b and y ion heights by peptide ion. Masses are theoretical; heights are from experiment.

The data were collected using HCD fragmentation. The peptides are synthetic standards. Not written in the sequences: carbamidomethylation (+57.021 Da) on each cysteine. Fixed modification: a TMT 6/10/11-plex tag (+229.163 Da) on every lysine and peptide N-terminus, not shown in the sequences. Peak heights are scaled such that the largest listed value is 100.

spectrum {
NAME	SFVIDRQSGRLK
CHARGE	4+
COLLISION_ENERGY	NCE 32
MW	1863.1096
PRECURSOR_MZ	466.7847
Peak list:
[358.563, 100] y7(3+)
[376.276, 33] y1
[395.261, 11] y5(2+)
[464.271, 44] b2
[474.279, 11] b6(2+)
[489.360, 22] y2
[563.339, 44] b3
[791.450, 11] b5
}

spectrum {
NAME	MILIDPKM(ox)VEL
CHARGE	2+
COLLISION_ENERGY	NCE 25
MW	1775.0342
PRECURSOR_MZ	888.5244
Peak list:
[361.211, 17] b1
[474.295, 21] b2
[587.379, 20] b3
[635.404, 6] b7(2+)
[700.463, 18] b4
[708.922, 9] b8(2+)
[758.456, 12] b9(2+)
[815.490, 100] b5
[822.977, 29] b10(2+)
[961.559, 65] y6
[1076.586, 9] y7
[1189.670, 5] y8
[1302.754, 7] y9
[1415.838, 3] y10
[1416.836, 2] b8
}

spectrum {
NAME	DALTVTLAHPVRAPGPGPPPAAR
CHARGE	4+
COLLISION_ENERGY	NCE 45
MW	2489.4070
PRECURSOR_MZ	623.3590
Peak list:
[175.119, 66] y1
[246.156, 6] y2
[256.153, 7] y5(2+)
[304.679, 8] y6(2+)
[345.197, 38] b1
[381.716, 4] y8(2+)
[414.246, 22] y4
[416.234, 74] b2
[458.754, 4] y10(2+)
[494.272, 16] y11(2+)
[511.299, 28] y5
[529.318, 85] b3
[572.323, 7] y12(2+)
[608.352, 18] y6
[609.354, 6] b16(3+)
[621.857, 5] y13(2+)
[630.366, 100] b4
[665.373, 12] y7
[670.383, 85] y14(2+)
[674.395, 2] b11(2+)
[729.434, 38] b5
[738.913, 13] y15(2+)
[762.426, 12] y8
[774.431, 12] y16(2+)
[819.447, 9] y9
[830.482, 34] b6
[830.973, 4] y17(2+)
[881.497, 4] y18(2+)
[916.500, 35] y10
[943.566, 7] b7
[981.555, 1] y20(2+)
[987.537, 13] y11
[1014.603, 8] b8
}

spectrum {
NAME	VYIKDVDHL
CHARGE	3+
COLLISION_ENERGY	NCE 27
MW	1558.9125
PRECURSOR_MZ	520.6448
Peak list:
[132.102, 2] y1
[269.161, 19] y2
[329.239, 2] b1
[384.188, 4] y3
[481.826, 4] b4(2+)
[492.302, 1] b2
[539.339, 35] b5(2+)
[588.873, 11] b6(2+)
[616.348, 2] y8(2+)
[646.387, 100] b7(2+)
[714.916, 9] b8(2+)
}

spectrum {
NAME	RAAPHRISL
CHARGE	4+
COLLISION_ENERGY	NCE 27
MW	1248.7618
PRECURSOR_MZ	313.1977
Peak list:
[110.071, 26] imm(H)
[132.102, 17] y1
[193.639, 5] b1(2+)
[219.134, 11] y2
[229.158, 7] b2(2+)
[254.824, 7] b5(3+)
[264.676, 28] b3(2+)
[306.858, 100] b6(3+)
[344.552, 13] b7(3+)
[361.719, 3] y6(2+)
[373.563, 45] b8(3+)
[381.732, 17] b5(2+)
[459.783, 5] b6(2+)
[488.319, 26] y4
[625.378, 7] y5
}

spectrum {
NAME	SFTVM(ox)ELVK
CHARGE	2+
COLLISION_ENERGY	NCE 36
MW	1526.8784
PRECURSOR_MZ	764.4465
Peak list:
[317.202, 47] b1
[376.276, 100] y1
[464.271, 32] b2
[475.344, 37] y2
[565.318, 63] b3
[588.428, 32] y3
[664.387, 47] b4
[717.471, 26] y4
[864.506, 5] y5
[940.465, 11] b6
[1053.549, 11] b7
[1152.617, 5] b8
}

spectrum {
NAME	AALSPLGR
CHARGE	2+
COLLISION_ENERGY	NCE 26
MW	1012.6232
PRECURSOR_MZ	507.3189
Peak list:
[175.119, 65] y1
[232.140, 14] y2
[301.207, 47] b1
[372.244, 29] b2
[442.277, 23] y4
[485.328, 50] b3
[529.309, 26] y5
[572.361, 100] b4
[642.393, 25] y6
[713.430, 65] y7
[782.497, 64] b6
[839.519, 66] b7
}

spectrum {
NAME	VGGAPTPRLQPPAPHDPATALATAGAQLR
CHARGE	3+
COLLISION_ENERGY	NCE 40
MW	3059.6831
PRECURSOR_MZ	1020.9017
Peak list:
[175.119, 18] y1
[288.203, 2] y2
[329.239, 9] b1
[386.260, 5] b2
[416.262, 1] y3
[443.282, 11] b3
[483.290, 7] b8(2+)
[514.319, 15] b4
[539.832, 2] b9(2+)
[544.320, 3] y5
[603.861, 10] b10(2+)
[652.388, 7] b11(2+)
[700.914, 5] b12(2+)
[712.419, 14] b6
[716.405, 4] y7
[736.433, 13] b13(2+)
[787.442, 7] y8
[830.942, 2] y17(2+)
[853.489, 7] b15(2+)
[900.526, 5] y9
[911.002, 32] b16(2+)
[927.995, 4] y19(2+)
[959.528, 2] b17(2+)
[971.563, 8] y10
[1072.611, 8] y11
[1078.657, 2] b9
[1143.648, 5] y12
[1175.143, 2] y23(2+)
[1206.716, 7] b10
[1223.674, 6] b23(2+)
[1240.701, 100] y13
[1274.193, 3] y25(2+)
[1355.728, 8] y14
[1366.733, 3] y28(2+)
[1471.858, 3] b13
[1492.787, 6] y15
[1589.839, 3] y16
}

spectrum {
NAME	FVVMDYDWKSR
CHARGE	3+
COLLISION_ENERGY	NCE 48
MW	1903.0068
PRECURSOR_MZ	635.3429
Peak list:
[175.119, 47] y1
[262.151, 13] y2
[310.208, 2] y3(2+)
[377.239, 100] b1
[403.248, 41] y4(2+)
[460.761, 2] y5(2+)
[476.307, 75] b2
[542.293, 9] y6(2+)
[575.375, 36] b3
[619.409, 3] y3
[665.327, 1] y8(2+)
[706.416, 6] b4
[805.488, 12] y4
[821.443, 16] b5
[920.515, 2] y5
[1083.578, 4] y6
[1099.533, 4] b7
[1198.605, 2] y7
[1329.646, 2] y8
}

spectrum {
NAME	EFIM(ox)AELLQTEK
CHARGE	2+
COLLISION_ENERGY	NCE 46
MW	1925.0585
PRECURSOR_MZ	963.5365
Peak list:
[359.213, 100] b1
[376.276, 29] y1
[505.318, 14] y2
[506.281, 65] b2
[606.366, 15] y3
[619.365, 33] b3
[734.425, 8] y4
[766.401, 4] b4
[837.438, 2] b5
[847.509, 6] y5
[960.593, 2] y6
[966.480, 3] b6
[1089.635, 2] y7
[1160.672, 2] y8
}

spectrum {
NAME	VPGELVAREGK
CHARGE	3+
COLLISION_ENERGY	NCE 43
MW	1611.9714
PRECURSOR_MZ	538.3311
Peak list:
[329.239, 63] b1
[359.724, 3] y4(2+)
[376.276, 8] y1
[395.243, 2] y5(2+)
[433.297, 27] y2
[444.777, 2] y6(2+)
[483.313, 7] b3
[501.319, 17] y7(2+)
[526.327, 3] b8(2+)
[562.340, 23] y3
[565.840, 2] y8(2+)
[594.351, 7] y9(2+)
[612.355, 41] b4
[642.877, 100] y10(2+)
[718.441, 1] y4
[725.440, 21] b5
[789.478, 2] y5
[824.508, 4] b6
[888.546, 1] y6
[895.545, 2] b7
[1187.695, 2] y9
[1284.747, 4] y10
}

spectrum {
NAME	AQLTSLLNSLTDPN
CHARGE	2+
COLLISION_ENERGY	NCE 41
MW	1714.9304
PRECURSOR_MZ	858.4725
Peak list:
[133.061, 12] y1
[230.114, 100] y2
[301.207, 13] b1
[345.140, 8] y3
[429.266, 33] b2
[542.350, 22] b3
[643.398, 22] b4
[730.430, 45] b5
[843.514, 33] b6
[956.598, 14] b7
[1070.641, 7] b8
[1157.673, 3] b9
}